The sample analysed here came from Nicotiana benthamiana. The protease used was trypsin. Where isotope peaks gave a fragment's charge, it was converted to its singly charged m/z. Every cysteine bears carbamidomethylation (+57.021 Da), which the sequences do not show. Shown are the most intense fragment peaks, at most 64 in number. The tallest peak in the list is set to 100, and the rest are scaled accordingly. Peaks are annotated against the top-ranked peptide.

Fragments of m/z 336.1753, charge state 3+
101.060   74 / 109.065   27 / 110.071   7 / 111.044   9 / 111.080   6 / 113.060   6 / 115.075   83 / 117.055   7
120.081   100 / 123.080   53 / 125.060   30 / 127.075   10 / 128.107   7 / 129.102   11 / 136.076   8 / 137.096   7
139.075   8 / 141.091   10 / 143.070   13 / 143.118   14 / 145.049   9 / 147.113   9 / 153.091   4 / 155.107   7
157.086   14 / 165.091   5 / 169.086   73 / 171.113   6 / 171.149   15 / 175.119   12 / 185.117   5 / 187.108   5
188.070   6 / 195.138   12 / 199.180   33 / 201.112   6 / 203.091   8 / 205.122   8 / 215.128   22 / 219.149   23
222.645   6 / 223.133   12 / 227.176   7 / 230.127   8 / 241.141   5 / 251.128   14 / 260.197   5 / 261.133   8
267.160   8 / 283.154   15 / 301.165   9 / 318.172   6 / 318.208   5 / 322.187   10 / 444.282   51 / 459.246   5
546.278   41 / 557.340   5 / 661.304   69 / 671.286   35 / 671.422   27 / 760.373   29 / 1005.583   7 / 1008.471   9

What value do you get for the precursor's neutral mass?
In daltons, 1005.504, from (m/z − 1.00728) × 3.

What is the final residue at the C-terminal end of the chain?
Arginine, symbol R.

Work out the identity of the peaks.
110.071 is imm. H; 120.081 is imm. F; 175.119 is y1+; 219.149 is a2+; 230.127 is y3++; 322.187 is y2+; 459.246 is y3+; 546.278 is y4+; 661.304 is y5+; 760.373 is y6+

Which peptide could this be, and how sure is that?
FVVDSHFR (firm)